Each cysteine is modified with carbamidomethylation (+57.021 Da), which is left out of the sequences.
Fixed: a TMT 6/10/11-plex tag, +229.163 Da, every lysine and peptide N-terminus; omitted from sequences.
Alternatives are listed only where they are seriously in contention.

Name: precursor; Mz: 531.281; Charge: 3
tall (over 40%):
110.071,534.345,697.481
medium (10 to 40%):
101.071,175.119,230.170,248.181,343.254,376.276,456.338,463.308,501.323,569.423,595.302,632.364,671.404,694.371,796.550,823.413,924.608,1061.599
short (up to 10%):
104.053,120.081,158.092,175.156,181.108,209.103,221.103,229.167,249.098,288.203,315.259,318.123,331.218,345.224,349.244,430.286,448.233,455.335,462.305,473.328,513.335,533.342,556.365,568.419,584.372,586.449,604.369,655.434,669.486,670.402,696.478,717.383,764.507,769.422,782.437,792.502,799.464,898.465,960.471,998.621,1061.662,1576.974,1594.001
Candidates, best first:
- TVAMHEVFLCR (prob. 0.99)
Modifications: only the fixed ones
Calculated mass: 1590.8213 Da
Intensity explained: 39%
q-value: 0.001
Source protein: Sorting nexin-6 (SNX6, Q9UNH7)
Residues: 140-150
Protein's organism: Homo sapiens
Interpreted peaks: 104.053 -> immonium M, 110.071 -> immonium H, 120.081 -> immonium F, 158.092 -> y1-NH3, 175.119 -> y1, 230.170 -> tag ion, 318.123 -> y2-NH3, 331.218 -> b1, 430.286 -> b2, 448.233 -> y3, 473.328 -> a3, 501.323 -> b3, 595.302 -> y4, 604.369 -> a4, 632.364 -> b4, 694.371 -> y5, 769.422 -> b5, 823.413 -> y6, 898.465 -> b6, 960.471 -> y7

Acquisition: Organism of origin: Homo sapiens. Sample conditions: material: esophageal biopsy; multiplexed: Barrett's esophagus, paired adjacent normal and non-Barrett's control biopsies. Digestion was done with trypsin. Mass spectrometer used: Q Exactive HF-X. Fragment m/z values are singly charged equivalents where a charge could be assigned, and as recorded otherwise.